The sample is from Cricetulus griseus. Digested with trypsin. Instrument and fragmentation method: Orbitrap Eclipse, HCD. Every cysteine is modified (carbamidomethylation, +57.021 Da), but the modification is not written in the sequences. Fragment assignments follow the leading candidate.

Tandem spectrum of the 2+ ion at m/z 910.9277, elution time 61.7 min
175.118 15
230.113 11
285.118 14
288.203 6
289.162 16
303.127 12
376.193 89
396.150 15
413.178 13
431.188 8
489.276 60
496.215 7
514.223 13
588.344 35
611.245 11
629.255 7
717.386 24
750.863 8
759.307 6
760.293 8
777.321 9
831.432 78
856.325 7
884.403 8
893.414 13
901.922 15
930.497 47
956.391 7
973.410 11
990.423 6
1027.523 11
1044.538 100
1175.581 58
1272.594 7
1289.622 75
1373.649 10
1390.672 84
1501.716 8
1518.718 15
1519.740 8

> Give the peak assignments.
175.118 [y1], 230.113 [internal TQ], 285.118 [b4-18], 289.162 [y2], 303.127 [b4], 376.193 [y3], 413.178 [b5-18], 431.188 [b5], 489.276 [y4], 514.223 [b6-18], 588.344 [y5], 629.255 [b7-17], 717.386 [y6], 750.863 [y13-18(2+)], 759.307 [b8-18], 760.293 [b8-17], 777.321 [b8], 831.432 [y7], 901.922 [prec-18(2+)], 930.497 [y8], 973.410 [b10-17], 990.423 [b10], 1027.523 [y9-17], 1044.538 [y9], 1175.581 [y10], 1272.594 [y11-17], 1289.622 [y11], 1373.649 [y12-17], 1390.672 [y12], 1518.718 [y13]

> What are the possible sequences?
GSGTQTNMNVNEVISNR (prob. 0.99)

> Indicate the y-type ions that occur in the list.
y1, y2, y3, y4, y5, y6, y7, y8, y9, y10, y11, y12 and y13.

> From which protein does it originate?
Fumarate hydratase, mitochondrial (Fh, G3H6M5), residues 141 to 157 (not unique: other genes encoding it, 1).

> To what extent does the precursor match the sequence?
m/z (calc) = 910.9314; error = -4.1 ppm.

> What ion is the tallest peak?
It is y9 at m/z 1044.538: the last 9 residues (NVNEVISNR), charge 1+.